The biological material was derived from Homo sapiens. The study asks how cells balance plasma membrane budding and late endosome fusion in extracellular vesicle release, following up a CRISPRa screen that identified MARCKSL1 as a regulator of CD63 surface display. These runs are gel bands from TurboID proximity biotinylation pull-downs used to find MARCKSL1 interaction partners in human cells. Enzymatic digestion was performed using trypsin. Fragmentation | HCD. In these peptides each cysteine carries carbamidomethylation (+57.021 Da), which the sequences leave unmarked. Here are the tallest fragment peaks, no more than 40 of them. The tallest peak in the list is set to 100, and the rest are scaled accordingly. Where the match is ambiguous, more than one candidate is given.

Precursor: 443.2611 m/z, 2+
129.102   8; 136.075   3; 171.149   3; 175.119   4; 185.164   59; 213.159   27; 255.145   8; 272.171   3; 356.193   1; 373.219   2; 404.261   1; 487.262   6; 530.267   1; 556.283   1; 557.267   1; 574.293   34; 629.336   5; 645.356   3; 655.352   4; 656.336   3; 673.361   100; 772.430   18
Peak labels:
175.12	y1 +R
272.17	y2 +P
373.22	y3 +T
487.26	y4 +N
574.29	y5 +S
673.36	y6 +V
772.43	y7 +V
213.16	b2 +IV
255.15	y2-NH3
356.19	y3-NH3
556.28	y5-H2O
557.27	y5-NH3
655.35	y6-H2O
656.34	y6-NH3
185.16	a2
First choice: IVVSNTPR, almost certain
PTMs: none | Molecular formula: C38H68N12O12 | Intensity explained: 92% | Bonds covered: 7 of 7 | Precursor neutral mass: 884.508 Da | Stretches of unproven order: none